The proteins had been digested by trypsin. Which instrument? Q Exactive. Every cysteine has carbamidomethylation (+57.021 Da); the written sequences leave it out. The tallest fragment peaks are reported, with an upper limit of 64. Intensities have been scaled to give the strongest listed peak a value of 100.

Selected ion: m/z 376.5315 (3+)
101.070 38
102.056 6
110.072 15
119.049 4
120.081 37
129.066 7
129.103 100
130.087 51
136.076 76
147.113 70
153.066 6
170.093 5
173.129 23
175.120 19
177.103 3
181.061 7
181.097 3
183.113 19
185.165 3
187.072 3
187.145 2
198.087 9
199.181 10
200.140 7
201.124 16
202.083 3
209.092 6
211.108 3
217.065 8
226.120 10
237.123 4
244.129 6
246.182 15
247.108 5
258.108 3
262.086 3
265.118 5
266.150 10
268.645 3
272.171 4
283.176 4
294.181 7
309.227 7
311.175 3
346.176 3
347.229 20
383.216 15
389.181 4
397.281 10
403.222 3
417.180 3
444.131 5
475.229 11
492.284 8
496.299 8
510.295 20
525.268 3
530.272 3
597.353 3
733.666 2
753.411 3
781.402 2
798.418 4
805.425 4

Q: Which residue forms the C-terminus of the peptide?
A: K, lysine.

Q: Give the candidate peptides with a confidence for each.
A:
- M[Oxidation]NIDKYTVK, probability 99%

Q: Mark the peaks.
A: 129.103 = y1-H2O | 130.087 = y1-NH3 | 136.076 = immonium Y | 147.113 = y1 | 198.087 = b2-CH4SO | 246.182 = y2 | 262.086 = b2 | 347.229 = y3 | 492.284 = y4-H2O | 510.295 = y4 | 753.411 = y6

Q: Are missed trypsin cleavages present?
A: Missed cleavage count: 1; located after K5.

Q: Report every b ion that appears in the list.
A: b2.